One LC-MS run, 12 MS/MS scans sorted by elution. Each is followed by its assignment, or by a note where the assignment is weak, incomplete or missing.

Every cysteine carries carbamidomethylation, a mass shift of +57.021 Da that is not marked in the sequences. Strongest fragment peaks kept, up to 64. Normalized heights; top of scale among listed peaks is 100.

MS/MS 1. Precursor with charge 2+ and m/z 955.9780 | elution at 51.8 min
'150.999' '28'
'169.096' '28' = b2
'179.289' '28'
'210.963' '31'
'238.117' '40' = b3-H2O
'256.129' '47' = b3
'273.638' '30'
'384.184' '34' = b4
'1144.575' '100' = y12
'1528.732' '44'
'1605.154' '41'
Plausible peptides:
* PASQPASQPASQAASQAASR (toss-up)
Neutral mass: 1909.941 Da

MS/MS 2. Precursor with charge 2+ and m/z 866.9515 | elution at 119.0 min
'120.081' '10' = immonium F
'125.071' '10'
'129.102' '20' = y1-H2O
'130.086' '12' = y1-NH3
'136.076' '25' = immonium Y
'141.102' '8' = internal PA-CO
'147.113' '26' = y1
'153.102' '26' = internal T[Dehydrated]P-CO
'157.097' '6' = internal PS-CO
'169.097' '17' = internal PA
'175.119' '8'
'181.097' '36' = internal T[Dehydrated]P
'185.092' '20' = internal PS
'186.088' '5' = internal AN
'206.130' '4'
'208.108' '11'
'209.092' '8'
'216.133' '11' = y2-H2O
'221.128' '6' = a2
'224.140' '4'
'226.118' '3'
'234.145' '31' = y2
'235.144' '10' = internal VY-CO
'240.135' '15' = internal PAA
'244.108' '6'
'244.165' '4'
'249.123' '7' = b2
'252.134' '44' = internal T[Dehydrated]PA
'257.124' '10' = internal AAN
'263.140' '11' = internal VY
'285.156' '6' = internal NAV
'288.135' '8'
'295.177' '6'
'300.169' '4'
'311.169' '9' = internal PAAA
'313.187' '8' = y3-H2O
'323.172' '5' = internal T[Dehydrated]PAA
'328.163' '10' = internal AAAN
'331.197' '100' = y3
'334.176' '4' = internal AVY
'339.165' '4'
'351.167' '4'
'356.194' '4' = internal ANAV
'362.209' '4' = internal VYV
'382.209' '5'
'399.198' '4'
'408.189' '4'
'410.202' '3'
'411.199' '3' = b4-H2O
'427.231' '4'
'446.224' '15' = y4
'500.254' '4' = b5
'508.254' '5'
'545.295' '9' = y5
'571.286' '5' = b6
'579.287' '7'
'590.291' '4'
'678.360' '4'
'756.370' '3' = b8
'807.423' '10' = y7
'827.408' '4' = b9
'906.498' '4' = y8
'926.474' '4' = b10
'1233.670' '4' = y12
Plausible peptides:
* TFT[Dehydrated]PAAANAVYVVDPSK (likely)
Neutral mass: 1731.888 Da

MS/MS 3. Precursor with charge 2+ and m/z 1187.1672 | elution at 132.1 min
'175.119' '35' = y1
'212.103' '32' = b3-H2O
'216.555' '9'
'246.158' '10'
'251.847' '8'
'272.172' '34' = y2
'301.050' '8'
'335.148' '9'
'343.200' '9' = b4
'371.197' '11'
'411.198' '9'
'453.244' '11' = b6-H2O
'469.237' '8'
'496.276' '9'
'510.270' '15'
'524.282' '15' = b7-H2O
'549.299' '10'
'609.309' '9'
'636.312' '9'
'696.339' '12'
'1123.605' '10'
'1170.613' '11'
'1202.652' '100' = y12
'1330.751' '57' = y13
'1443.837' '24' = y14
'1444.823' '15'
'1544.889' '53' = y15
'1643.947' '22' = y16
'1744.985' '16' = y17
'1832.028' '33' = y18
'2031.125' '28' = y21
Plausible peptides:
* GTAIGAASTVTIKPTFVSAVATGPR (very likely)
Calculated mass: 2372.3064 Da
Neutral mass: 2372.320 Da
Peptide ends: one end was not made by the enzyme

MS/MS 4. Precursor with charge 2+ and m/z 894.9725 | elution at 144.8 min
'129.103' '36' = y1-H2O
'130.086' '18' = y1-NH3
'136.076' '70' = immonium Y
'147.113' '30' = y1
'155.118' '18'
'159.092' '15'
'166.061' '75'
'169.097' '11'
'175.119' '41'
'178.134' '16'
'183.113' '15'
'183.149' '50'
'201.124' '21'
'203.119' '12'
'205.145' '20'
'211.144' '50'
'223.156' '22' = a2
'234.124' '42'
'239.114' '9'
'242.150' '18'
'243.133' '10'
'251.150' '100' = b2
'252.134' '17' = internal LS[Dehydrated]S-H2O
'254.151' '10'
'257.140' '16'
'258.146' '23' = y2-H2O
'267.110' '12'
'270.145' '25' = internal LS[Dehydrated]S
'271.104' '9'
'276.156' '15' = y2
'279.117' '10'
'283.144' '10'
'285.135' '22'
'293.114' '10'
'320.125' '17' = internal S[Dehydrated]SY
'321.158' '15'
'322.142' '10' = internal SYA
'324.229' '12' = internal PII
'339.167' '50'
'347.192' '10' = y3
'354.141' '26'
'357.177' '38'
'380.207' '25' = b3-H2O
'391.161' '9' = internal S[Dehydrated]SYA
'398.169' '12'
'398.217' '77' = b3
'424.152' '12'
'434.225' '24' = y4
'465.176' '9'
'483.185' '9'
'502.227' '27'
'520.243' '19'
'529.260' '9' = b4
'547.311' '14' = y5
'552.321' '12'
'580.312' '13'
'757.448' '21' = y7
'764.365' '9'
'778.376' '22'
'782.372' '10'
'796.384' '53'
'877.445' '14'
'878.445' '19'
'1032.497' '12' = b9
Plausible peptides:
* IHFMLS[Dehydrated]SYAPIISAEK (toss-up)
* IHFMLSS[Dehydrated]YAPIISAEK (toss-up)
Localization is not certain.
Neutral mass: 1787.930 Da

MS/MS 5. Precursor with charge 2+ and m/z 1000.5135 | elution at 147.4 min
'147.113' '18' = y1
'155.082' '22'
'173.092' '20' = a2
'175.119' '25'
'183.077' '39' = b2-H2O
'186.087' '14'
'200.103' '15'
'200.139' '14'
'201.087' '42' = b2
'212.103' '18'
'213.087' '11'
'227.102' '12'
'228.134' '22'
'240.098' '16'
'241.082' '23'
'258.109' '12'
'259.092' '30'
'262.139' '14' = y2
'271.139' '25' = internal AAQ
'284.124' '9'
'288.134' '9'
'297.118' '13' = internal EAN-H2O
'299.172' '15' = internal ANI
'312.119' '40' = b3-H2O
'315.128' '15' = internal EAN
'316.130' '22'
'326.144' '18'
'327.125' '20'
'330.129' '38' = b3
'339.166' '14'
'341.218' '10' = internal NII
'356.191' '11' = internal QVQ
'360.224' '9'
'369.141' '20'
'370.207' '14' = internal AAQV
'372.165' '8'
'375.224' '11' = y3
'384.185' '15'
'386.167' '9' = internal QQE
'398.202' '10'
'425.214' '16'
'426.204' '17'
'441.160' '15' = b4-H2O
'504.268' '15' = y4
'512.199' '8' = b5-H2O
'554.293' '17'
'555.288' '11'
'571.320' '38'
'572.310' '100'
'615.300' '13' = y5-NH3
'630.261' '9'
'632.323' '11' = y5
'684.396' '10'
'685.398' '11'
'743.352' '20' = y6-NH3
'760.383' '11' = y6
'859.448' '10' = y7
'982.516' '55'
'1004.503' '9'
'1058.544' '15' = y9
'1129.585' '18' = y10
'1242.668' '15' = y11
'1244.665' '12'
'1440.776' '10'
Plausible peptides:
* EAEEANIIAAQVQQELDK as its M+1 isotope (very likely)
* EAEEAN[Deamidated]IIAAQVQQELDK (long shot)
The 1 Da shift has two readings: isotope or deamidation.
Calculated mass: 1997.9906 Da
Neutral mass: 1999.012 Da (M+1 peak)

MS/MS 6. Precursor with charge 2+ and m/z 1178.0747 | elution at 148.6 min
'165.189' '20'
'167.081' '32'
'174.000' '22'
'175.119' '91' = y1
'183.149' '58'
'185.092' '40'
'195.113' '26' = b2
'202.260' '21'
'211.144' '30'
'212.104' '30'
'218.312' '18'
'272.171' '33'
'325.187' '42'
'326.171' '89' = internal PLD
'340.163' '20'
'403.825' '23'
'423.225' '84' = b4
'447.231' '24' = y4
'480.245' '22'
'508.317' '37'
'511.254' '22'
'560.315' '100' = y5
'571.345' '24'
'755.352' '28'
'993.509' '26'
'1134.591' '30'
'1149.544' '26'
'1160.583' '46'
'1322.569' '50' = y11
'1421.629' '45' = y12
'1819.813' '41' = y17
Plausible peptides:
* PPLDLGGGNLVEQCTEDLGSQR (very likely)
Calculated mass: 2354.1172 Da
Neutral mass: 2354.135 Da
Peptide ends: one end was not made by the enzyme

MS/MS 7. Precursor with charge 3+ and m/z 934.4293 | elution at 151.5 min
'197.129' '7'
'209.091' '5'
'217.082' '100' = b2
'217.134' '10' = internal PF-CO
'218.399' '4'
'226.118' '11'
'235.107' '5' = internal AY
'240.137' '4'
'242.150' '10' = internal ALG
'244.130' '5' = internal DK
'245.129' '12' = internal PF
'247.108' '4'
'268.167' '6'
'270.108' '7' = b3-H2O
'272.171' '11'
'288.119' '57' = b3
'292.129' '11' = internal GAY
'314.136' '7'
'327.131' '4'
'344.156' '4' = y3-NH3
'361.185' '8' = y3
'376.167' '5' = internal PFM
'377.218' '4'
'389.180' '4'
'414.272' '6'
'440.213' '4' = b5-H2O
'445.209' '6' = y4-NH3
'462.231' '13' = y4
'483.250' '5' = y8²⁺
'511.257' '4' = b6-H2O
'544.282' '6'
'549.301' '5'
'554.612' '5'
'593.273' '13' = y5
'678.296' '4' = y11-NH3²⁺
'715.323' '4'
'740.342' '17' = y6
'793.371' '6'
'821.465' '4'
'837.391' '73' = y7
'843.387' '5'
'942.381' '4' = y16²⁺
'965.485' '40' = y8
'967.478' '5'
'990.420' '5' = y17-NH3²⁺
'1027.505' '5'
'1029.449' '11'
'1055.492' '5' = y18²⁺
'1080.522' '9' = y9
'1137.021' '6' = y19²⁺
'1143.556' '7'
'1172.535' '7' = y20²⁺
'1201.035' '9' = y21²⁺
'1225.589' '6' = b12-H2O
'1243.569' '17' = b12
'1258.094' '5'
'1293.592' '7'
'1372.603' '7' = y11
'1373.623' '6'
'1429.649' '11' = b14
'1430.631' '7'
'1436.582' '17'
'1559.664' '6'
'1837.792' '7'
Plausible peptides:
* TDALGAYLLTSDADEYDKPFMTGER + a sodium ion in place of a proton (+21.982 Da) (site open) (very likely)
Neutral mass: 2800.266 Da

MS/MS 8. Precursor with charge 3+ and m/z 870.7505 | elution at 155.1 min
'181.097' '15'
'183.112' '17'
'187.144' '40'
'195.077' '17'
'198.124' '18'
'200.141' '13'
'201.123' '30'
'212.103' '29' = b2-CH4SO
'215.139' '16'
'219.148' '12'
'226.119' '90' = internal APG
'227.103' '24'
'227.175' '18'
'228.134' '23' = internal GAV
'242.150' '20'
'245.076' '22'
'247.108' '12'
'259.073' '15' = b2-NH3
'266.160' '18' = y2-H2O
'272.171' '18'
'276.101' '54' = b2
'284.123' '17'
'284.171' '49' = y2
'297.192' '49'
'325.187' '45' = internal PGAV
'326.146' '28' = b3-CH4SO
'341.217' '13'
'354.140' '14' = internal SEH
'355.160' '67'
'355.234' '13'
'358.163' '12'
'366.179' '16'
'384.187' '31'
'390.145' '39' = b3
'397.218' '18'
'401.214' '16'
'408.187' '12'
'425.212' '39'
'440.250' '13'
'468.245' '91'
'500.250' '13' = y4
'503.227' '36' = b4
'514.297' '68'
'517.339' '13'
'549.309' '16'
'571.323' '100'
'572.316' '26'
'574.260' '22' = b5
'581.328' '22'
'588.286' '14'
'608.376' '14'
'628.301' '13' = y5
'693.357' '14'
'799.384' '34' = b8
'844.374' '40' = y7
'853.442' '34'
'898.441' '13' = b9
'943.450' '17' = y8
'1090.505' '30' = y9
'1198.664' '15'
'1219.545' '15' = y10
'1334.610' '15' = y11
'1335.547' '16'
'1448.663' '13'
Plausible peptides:
* M[Oxidation]QNLAPGAVYTLDEFVSEQSEHK as its M+1 isotope (near certain)
Calculated mass: 2608.2115 Da
Neutral mass: 2609.230 Da (M+1 peak)

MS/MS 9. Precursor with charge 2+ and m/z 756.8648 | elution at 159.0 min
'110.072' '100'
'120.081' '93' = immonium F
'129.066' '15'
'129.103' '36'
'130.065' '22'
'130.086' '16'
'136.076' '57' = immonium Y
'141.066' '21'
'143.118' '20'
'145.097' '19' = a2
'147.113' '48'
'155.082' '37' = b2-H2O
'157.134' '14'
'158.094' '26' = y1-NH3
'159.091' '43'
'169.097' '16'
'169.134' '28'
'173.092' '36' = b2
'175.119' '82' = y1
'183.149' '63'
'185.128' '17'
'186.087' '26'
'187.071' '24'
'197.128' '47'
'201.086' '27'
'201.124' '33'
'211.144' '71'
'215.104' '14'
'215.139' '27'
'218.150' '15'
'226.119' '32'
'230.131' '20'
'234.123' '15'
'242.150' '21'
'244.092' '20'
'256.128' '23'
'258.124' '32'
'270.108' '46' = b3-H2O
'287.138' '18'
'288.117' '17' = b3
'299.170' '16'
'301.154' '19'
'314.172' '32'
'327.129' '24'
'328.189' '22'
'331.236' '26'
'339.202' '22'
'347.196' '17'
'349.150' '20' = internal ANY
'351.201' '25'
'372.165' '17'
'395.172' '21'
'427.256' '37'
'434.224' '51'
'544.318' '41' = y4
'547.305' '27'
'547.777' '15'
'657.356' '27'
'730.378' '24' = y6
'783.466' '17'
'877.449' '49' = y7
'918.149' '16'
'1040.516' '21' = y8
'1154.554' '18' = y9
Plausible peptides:
* ATDANYFADQQLR (near certain)
Calculated mass: 1511.7005 Da
Neutral mass: 1511.715 Da
Peptide ends: one end was not made by the enzyme

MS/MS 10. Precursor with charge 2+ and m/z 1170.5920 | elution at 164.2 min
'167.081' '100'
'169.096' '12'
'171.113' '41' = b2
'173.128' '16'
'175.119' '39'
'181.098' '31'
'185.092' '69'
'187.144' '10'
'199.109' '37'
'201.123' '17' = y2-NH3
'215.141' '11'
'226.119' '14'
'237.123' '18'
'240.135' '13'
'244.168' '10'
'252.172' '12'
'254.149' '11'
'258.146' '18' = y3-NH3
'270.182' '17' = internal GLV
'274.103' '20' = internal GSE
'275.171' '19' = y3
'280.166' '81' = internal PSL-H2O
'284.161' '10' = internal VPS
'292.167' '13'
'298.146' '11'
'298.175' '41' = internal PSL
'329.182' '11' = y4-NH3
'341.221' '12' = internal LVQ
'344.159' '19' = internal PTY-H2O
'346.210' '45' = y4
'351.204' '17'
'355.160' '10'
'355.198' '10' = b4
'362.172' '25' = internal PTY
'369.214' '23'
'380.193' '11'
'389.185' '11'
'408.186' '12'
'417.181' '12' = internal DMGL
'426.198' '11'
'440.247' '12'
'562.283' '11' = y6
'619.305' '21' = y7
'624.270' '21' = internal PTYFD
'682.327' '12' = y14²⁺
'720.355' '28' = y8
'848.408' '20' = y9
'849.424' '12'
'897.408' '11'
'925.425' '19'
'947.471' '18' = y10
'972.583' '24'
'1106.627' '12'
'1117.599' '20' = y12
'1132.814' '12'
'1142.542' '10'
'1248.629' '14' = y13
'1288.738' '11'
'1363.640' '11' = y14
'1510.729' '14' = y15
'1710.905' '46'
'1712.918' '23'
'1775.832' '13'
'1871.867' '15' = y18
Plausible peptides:
* AVPSLPTYFDMGLVQTGSEAGAK as its M+1 isotope (near certain)
Calculated mass: 2338.1515 Da
Neutral mass: 2339.169 Da (M+1 peak)

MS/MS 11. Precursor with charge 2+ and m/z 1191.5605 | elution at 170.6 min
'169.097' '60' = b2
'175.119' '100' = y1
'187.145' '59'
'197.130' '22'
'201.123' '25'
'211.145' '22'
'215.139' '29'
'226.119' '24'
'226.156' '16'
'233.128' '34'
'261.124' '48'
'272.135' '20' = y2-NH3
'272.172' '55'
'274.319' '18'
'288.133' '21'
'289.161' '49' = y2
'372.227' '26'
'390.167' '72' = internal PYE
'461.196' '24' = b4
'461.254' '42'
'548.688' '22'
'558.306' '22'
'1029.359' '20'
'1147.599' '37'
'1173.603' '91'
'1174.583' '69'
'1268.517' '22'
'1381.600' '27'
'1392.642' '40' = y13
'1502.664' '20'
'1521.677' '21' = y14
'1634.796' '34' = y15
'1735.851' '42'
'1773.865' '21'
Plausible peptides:
* APYEWTLESVEQ[Deamidated]MGLGATENR (toss-up)
* APYEWTLESVEQMGLGATEN[Deamidated]R (long shot)
Localization is not certain.
Neutral mass: 2381.106 Da

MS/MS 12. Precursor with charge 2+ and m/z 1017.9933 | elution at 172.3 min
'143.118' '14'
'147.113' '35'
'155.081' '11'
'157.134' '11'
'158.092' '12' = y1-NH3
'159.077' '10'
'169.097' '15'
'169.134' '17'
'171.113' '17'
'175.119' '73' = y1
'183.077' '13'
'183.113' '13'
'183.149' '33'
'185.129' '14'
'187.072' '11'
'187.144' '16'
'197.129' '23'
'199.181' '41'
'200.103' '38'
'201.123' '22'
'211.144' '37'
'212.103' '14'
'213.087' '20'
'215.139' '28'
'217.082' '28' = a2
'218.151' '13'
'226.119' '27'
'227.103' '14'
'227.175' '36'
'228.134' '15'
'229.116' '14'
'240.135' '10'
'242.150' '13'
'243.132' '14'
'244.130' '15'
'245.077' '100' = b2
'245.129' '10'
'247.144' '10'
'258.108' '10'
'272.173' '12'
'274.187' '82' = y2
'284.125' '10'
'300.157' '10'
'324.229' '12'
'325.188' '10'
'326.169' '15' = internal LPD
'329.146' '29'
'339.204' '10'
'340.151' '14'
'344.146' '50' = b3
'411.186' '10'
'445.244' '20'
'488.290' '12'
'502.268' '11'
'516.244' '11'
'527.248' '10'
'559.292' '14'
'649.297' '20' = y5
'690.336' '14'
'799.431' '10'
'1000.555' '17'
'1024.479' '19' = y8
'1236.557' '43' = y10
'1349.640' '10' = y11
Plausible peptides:
* DEVVDKLPDIFDMEDVR (near certain)
Calculated mass: 2033.9616 Da
Neutral mass: 2033.972 Da
Peptide ends: one end was not made by the enzyme

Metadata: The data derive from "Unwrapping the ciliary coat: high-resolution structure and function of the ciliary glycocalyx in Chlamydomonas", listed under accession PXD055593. Organism(s): Chlamydomonas reinhardtii. Experimental condition: strain: M32; genotype: wild type; material: isolated cilia. Protease for the digest: trypsin. Peptides were fragmented with HCD and the spectra were recorded on Q Exactive HF.